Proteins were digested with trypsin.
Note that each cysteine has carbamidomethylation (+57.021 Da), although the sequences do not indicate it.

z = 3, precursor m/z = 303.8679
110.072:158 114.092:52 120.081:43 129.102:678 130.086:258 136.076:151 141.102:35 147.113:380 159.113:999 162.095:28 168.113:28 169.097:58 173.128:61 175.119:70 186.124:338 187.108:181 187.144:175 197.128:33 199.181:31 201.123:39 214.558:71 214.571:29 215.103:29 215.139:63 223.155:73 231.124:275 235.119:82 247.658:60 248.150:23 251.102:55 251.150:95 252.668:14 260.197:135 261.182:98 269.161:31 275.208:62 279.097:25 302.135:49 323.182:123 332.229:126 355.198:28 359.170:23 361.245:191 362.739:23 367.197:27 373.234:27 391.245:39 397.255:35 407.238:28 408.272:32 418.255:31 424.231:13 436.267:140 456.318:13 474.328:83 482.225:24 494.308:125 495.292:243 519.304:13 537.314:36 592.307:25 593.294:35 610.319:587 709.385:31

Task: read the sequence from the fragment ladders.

The 3+ precursor ion, m/z 303.8679, has neutral mass 908.582 Da.

y series, read from the C-terminus, starting from water plus a proton (19.018):
y1 147.113: +128.095 = K
y2 260.197: +113.084 = L/I
y3 361.245: +101.048 = T
y4 474.328: +113.083 = L/I
MH+ minus the last y ion: 435.26 = a gap, not read here

Reading from the N-terminal end, the b series starts at a proton (1.007):
b2 186.124: +185.117 = maybe G + K; order not shown
b3 323.182: +137.058 = H
b4 436.267: +113.085 = L/I

Together the steps give [185.117 Da]HLLTLK, with each open stretch written as its mass. Leu and Ile weigh the same, so both are written L.

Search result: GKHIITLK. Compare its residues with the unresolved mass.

GK accounts for the 185.117 gap (calc. 185.116).
The whole peptide comes to 908.581 Da, against 908.582 measured.

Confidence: 0.99
Peak labels:
| m/z | ion |
|---|---|
| 110.07 | Imm-H |
| 129.10 | y1-H2O |
| 130.09 | y1-NH3 |
| 147.11 | y1 |
| 162.10 | b3 2+ |
| 168.11 | b2-H2O |
| 169.10 | b2-NH3 |
| 186.12 | b2 |
| 260.20 | y2 |
| 323.18 | b3 |
| 361.25 | y3 |
| 362.74 | y6 2+ |
| 408.27 | a4 |
| 418.26 | b4-H2O |
| 436.27 | b4 |
| 456.32 | y4-H2O |
| 474.33 | y4 |